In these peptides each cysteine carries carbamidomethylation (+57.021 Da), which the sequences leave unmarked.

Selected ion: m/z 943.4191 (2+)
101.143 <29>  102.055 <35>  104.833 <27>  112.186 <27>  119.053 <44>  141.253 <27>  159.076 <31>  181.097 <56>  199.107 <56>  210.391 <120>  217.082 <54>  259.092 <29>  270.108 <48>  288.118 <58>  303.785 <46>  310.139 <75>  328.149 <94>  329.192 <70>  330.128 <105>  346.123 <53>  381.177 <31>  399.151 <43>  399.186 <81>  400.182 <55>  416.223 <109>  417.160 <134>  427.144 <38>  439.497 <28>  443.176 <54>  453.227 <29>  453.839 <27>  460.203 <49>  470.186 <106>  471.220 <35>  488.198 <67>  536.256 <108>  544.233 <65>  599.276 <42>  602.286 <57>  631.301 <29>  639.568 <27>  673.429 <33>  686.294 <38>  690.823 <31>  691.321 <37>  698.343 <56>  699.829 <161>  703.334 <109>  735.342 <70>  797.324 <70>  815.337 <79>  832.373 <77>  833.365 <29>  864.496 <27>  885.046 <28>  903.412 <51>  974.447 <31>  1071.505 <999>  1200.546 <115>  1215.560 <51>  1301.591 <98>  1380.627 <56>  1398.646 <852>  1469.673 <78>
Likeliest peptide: ASEEAPTEPAAETGESPGR - 99%
Modifications: none; Molecular formula: C76H120N22O34; Calculated mass: 1884.8337 Da; Mass error: -5.3 ppm; Backbone bonds with an ion: 14 of 18; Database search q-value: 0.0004; Peptide ends: one end was not made by the enzyme; Residues whose order the peaks leave open: A1-S2, G14-E15, P17-R19
Matched peaks: {"E immonium": 102.055, "b2": 159.076, "int(PT-H2O)": 181.097, "int(PT)": 199.107, "int(SE)": 217.082, "int(EE)": 259.092, "b3-H2O": 270.108, "b3": 288.118, "int(PTE-H2O)": 310.139, "int(PTE)": 328.149, "y3": 329.192, "int(EEA)": 330.128, "int(SEE)": 346.123, "b4-H2O": 399.151, "int(EAPT)": 399.186, "y4": 416.223, "b4": 417.160, "a5": 460.203, "b5-H2O": 470.186, "b5": 488.198, "y11^2+": 536.256, "y6": 602.286, "b7": 686.294, "y14-H2O^2+": 690.823, "y14-H2O^2+ M+1": 691.321, "y14^2+": 699.829, "y7": 703.334, "y15^2+": 735.342, "b8-H2O": 797.324, "b8": 815.337, "y8": 832.373, "y9": 903.412, "y10": 974.447, "y11": 1071.505, "y12": 1200.546, "y13": 1301.591, "y14-H2O": 1380.627, "y14": 1398.646, "y15": 1469.673}

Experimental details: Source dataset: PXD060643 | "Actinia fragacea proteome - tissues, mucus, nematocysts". Material from Actinia fragacea was analysed. The sample: extract: SDT buffer protein extract, trypsin digest. The proteins were cleaved with trypsin. The peptide ions were fragmented by HCD; the mass spectrometer was Q Exactive HF.